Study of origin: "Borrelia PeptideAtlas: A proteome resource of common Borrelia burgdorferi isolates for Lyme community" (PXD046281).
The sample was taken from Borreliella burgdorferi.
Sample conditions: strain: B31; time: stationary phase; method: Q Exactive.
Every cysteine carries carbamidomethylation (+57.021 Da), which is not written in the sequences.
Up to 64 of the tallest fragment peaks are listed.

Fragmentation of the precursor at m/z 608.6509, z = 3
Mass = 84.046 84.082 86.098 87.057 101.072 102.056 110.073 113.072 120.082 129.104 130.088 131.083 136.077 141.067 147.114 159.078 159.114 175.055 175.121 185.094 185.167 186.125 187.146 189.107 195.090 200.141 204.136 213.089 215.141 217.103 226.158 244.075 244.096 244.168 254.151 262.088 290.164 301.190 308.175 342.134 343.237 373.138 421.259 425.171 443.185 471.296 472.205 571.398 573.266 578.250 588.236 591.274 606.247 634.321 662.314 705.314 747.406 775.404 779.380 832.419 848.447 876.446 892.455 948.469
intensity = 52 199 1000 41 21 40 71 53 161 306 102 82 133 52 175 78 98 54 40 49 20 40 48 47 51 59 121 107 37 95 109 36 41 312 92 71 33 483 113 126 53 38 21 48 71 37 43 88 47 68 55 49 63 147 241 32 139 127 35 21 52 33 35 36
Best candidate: not identified
Neutral mass: 1822.931 Da